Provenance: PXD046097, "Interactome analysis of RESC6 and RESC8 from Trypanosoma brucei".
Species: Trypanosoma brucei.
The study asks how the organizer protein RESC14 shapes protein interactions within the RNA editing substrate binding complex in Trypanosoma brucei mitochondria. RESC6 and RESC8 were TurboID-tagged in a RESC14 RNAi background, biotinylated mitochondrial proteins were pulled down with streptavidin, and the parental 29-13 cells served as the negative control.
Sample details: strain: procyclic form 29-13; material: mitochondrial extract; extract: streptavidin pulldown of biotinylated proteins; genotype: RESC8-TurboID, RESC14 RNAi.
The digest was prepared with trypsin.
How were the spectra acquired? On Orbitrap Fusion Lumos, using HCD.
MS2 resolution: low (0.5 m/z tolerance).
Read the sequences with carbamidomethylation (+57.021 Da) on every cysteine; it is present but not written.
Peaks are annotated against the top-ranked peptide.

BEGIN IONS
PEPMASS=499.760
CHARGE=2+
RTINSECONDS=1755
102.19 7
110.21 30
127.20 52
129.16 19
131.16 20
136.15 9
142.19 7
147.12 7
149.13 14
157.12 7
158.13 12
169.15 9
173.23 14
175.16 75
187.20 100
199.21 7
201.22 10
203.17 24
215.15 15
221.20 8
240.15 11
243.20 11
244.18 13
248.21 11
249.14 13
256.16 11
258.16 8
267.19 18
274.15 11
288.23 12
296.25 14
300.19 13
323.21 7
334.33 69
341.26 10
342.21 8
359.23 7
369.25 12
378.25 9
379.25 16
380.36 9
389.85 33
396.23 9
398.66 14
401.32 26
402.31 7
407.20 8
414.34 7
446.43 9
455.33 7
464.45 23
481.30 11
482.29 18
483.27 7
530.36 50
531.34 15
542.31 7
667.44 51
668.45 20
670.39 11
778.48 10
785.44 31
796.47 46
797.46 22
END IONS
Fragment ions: 288.23 is y2, 401.32 is y3, 530.36 is y4, 667.44 is y5, 334.33 is y5++, 796.47 is y6, 464.45 is y7++, 203.17 is b2, 157.12 is y1-H2O, 158.13 is y1-NH3, 778.48 is y6-H2O, 455.33 is y7-H2O++, 175.16 is y1 or a2, 110.21 is imm H, 402.31 is y3 M+1, 531.34 is y4 M+1, 668.45 is y5 M+1, 797.46 is y6 M+1
Ranking:
1. AMEHELLR - confident, 99%
Monoisotopic mass: 997.5015 Da; Explained intensity: 43%; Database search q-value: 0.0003; Protein match: Uncharacterized protein (Tb10.26.0630, Q389K6); Stretches of unproven order: L7-R8